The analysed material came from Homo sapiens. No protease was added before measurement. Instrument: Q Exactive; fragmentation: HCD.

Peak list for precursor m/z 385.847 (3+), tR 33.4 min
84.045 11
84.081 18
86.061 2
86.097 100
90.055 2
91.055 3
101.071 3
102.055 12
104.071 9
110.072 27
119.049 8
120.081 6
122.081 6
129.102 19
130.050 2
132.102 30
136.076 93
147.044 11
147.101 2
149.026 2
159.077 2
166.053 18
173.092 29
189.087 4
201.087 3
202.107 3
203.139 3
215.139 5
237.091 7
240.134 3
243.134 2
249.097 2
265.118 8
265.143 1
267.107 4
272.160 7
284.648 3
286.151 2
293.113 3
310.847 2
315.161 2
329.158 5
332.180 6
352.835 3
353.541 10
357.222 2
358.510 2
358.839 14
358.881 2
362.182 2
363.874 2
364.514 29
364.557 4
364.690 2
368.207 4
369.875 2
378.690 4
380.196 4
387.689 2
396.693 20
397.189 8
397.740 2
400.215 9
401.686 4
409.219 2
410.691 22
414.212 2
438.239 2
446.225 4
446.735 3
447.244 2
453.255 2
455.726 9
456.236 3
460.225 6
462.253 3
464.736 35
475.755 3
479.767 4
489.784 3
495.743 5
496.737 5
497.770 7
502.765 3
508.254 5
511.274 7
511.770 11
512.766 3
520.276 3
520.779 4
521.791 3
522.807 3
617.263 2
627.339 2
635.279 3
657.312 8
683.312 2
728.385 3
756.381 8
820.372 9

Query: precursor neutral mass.
(m/z − 1.00728) × 3 = 1154.519 Da.

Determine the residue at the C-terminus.
Methionine, M.

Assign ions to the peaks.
{"y1": 166.053, "y2": 237.091, "y8++": 496.737, "b2": 293.113, "b5": 683.312, "b6": 820.372, "b6++": 410.691, "b7++": 460.225, "b8++": 495.743, "y2-CH4SO": 173.092, "y3-CH4SO": 272.160, "y4-CH4SO": 409.219, "y8-CH4SO++": 464.736, "b6-H2O++": 401.686, "a2": 265.118, "precursor-CH4SO+++": 364.514, "imm. E-H2O": 84.045, "imm. E": 102.055, "imm. H": 110.072, "imm. F": 120.081, "imm. Y": 136.076}

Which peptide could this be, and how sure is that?
YERFSHVAM[Oxidation] (prob. 0.99)

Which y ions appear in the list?
y1, y2 and y8.

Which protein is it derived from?
CCR4-NOT transcription complex subunit 9 (CNOT9, Q92600), residues 203 to 211.